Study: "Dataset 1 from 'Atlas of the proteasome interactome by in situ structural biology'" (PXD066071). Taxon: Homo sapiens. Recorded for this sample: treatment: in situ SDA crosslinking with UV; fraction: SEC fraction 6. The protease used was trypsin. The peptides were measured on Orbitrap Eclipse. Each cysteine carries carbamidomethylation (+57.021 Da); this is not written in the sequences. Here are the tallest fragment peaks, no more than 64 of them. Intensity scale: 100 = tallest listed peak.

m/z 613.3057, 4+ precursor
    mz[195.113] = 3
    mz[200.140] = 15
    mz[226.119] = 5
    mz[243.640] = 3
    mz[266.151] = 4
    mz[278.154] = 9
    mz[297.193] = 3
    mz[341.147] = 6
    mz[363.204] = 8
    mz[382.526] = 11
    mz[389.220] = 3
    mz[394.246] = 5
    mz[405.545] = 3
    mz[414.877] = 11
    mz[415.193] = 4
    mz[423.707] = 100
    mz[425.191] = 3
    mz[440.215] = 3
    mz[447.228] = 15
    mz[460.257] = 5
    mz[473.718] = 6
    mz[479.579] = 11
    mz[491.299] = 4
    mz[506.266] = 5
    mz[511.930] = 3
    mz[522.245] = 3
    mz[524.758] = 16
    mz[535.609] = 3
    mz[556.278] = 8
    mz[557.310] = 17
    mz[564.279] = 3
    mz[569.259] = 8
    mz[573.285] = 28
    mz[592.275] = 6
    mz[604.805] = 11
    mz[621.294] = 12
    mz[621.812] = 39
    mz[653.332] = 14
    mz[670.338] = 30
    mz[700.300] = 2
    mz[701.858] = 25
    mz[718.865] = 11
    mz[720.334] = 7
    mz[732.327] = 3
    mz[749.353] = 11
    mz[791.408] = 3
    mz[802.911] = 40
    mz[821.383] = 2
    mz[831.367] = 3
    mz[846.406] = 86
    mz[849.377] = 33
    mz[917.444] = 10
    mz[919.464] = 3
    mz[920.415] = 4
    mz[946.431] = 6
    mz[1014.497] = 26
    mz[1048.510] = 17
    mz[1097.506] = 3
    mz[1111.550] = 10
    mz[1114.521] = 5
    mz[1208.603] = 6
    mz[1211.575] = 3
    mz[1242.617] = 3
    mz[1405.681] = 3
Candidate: AKPPPGGGEQEPPPPPAPQDVEMK (99%)
Chemical formula: C108H168N28O35S | Theoretical neutral mass: 2449.1948 Da | Error: -0.4 ppm | Share of listed intensity explained: 81% | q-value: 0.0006 | From protein: 26S proteasome non-ATPase regulatory subunit 3 (PSMD3, O43242) | Position in protein: 15-38 | Neutral mass: 2449.194 Da | Residues whose order the peaks leave open: A1-K2, G6-E9, V21-E22, M23-K24
Assigned peaks: {"y7++": 423.707, "y7": 846.406, "b17++": 802.911, "b13++": 621.812, "b14++": 670.338, "b12++": 573.285, "y9": 1014.497, "y13++": 701.858, "int. PPPPPA": 557.310, "b11": 1048.510, "b11++": 524.758, "b2": 200.140, "y12++": 653.332, "y5": 621.294, "b15++": 718.865, "y11++": 604.805, "y6": 749.353, "y10": 1111.550, "y8": 917.444, "y2": 278.154, "y10++": 556.278, "int. PPPA": 363.204, "int. PQDVE": 569.259, "y11": 1208.603, "int. PQD": 341.147, "b4": 394.246, "int. PPPPA": 460.257, "y4": 506.266, "int. PQ": 226.119, "b6-NH3++": 266.151, "y7-NH3++": 415.193, "b5": 491.299, "b10": 919.464, "int. PP": 195.113, "y6-NH3": 732.327, "int. PPPP": 389.220, "b12-H2O++": 564.279, "b9": 791.408, "int. PQDV": 440.215, "b3": 297.193, "b13": 1242.617, "int. PQDVEM": 700.300}